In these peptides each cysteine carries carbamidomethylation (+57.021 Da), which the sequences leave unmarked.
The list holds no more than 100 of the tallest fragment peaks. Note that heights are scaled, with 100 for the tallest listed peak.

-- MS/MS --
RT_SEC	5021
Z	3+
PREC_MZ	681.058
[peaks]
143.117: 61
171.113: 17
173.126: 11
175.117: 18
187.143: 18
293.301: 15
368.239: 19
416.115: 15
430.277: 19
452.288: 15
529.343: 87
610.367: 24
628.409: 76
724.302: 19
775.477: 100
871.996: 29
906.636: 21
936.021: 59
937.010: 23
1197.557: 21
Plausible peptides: {"AVQEAQRAGIEIFVVVVGR": "strong, 90%"}
Mods: none; Measured neutral mass: 2040.152 Da; Residues whose order the peaks leave open: A1-V2, E4-I12, V16-G18
Identified fragments:
mz,ion
175.12,y1
430.28,y4
529.34,y5
628.41,y6
775.48,y7
872.00,y16(2+)
936.02,y17(2+)
171.11,b2
143.12,a2

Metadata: Sample: Homo sapiens. Cleavage enzyme: trypsin. Which fragmentation method? HCD.